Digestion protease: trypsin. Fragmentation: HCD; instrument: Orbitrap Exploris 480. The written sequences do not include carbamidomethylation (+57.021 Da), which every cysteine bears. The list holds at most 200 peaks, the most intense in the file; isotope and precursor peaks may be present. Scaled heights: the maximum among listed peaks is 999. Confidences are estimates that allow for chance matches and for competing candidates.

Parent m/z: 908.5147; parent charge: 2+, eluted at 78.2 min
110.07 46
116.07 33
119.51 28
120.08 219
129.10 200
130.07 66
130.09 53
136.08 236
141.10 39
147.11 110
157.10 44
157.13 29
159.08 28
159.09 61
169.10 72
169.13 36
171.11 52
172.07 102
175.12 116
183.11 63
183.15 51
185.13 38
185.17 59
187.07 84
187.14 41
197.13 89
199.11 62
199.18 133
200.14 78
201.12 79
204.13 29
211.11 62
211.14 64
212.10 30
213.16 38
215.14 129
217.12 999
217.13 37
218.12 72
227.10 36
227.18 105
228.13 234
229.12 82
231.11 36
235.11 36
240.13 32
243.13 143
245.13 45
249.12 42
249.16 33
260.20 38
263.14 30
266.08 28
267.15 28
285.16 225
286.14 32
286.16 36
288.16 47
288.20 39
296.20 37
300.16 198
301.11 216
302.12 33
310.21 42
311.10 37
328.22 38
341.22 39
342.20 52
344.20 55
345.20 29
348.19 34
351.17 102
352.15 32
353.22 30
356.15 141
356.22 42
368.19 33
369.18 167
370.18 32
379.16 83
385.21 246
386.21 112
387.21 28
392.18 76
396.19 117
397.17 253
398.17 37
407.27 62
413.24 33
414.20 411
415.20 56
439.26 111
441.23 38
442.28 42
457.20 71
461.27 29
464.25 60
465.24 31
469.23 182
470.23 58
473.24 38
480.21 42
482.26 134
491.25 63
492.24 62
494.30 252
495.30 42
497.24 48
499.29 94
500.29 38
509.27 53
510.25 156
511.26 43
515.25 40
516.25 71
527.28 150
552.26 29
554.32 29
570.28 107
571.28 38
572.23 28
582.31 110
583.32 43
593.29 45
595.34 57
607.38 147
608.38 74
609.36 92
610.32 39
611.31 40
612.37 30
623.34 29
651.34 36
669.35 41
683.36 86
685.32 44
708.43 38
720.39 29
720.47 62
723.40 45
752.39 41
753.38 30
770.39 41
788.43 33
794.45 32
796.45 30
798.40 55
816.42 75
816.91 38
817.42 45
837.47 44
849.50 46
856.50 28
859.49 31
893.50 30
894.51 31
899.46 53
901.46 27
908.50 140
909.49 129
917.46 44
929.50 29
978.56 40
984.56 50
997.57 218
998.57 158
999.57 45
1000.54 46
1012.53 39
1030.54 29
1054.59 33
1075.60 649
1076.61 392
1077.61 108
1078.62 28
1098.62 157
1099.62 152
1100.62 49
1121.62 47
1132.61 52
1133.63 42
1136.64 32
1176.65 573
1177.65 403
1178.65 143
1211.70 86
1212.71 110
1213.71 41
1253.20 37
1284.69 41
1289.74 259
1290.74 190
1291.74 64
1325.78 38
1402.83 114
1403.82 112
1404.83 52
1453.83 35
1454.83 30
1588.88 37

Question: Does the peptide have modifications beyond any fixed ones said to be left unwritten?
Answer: Modifications to report: none.

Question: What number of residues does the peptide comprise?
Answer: Length: 16 residues.

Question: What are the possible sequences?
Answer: LNGELITPEEIISFIK
Estimated confidence: 90%

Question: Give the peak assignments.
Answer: 120.08 is imm(F), 129.10 is y1-H2O, 130.09 is y1-NH3, 147.11 is y1, 200.14 is a2, 211.11 is b2-NH3, 228.13 is b2, 260.20 is y2, 267.15 is b3-H2O, 285.16 is b3, 286.16 is b3 isotope, 300.16 is internal GEL, 301.11 is internal NGE, 302.12 is internal NGE isotope, 310.21 is internal LIT-H2O, 328.22 is internal LIT, 348.19 is internal ISF, 356.15 is internal PEE, 356.22 is internal ELI, 386.21 is a4, 387.21 is a4 isotope, 396.19 is b4-H2O, 397.17 is b4-NH3, 398.17 is b4-NH3 isotope, 407.27 is y3, 413.24 is internal GELI, 414.20 is b4, 415.20 is b4 isotope, 441.23 is internal ITPE, 457.20 is internal TPEE, 461.27 is internal IISF, 469.23 is internal PEEI, 470.23 is internal PEEI isotope, 494.30 is y4, 495.30 is y4 isotope, 499.29 is a5, 500.29 is a5 isotope, 509.27 is b5-H2O, 510.25 is b5-NH3, 511.26 is b5-NH3 isotope, 527.28 is b5, 582.31 is internal PEEII, 583.32 is internal PEEII isotope, 607.38 is y5, 608.38 is y5 isotope, 623.34 is b6-NH3, 669.35 is internal PEEIIS, 720.47 is y6, 723.40 is b7-H2O, 849.50 is y7, 978.56 is y8, 1075.60 is y9, 1076.61 is y9 isotope, 1077.61 is y9 2nd isotope, 1078.62 is y9 3rd isotope, 1176.65 is y10, 1177.65 is y10 isotope, 1178.65 is y10 2nd isotope, 1289.74 is y11, 1290.74 is y11 isotope, 1291.74 is y11 2nd isotope, 1402.83 is y12, 1403.82 is y12 isotope, 1404.83 is y12 2nd isotope, 1588.88 is y14

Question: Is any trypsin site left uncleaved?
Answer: No, none.

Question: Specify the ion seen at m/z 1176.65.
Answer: m/z 1176.65 is assigned as y10, that is, the last 10 residues (TPEEIISFIK), charge 1+.

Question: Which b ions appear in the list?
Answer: b2, b3, b4 and b5.

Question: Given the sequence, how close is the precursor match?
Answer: Error +6.5 ppm vs. calculated m/z 908.5088.